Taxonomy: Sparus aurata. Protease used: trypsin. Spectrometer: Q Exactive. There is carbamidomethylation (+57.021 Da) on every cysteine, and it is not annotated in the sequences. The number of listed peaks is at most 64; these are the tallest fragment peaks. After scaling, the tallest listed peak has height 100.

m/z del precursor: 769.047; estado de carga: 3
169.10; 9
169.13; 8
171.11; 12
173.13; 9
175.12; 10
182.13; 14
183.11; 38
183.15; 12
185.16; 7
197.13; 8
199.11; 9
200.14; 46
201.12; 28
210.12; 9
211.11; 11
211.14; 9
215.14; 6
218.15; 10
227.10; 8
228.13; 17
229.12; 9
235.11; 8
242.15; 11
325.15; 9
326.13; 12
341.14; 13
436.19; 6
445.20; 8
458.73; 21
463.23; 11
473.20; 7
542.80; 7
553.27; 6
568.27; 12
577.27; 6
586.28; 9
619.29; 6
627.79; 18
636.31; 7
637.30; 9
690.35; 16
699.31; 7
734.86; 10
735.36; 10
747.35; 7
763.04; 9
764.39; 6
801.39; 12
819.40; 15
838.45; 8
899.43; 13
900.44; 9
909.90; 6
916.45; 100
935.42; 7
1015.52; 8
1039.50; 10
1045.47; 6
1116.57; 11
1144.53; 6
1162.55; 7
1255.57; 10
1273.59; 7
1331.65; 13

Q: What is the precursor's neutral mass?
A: It comes to 2304.119 Da, via (m/z − 1.00728) × 3.

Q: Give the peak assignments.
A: internal-VP-28 169.13 | internal-VP 197.13 | internal-PE-28 199.11 | a2 200.14 | y2-17 201.12 | b2-18 210.12 | b2-17 211.11 | y2 218.15 | internal-PE 227.10 | b2 228.13 | internal-FS 235.11 | b3-18 325.15 | b3-17 326.13 | internal-PEN 341.14 | y8^2+ 458.73 | y4 463.23 | b4-17 473.20 | internal-PENLN 568.27 | b10-18^2+ 586.28 | b5-18 619.29 | y6 690.35 | internal-PENLNM 699.31 | y13^2+ 734.86 | y13^2+ iso1 735.36 | precursor-18^3+ 763.04 | y7-18 801.39 | y7 819.40 | y8-17 899.43 | y8 916.45 | y9 1015.52 | y18^2+ 1039.50 | y10 1116.57 | b11-17 1273.59 | y12 1331.65

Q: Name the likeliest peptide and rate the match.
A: QVDFFSLHSQTVPENLNMAK (confident)

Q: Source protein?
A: ADP-ribosylation factor GTPase-activating protein 3 (ARFGAP3, A0A671VU95), residues 149 to 168.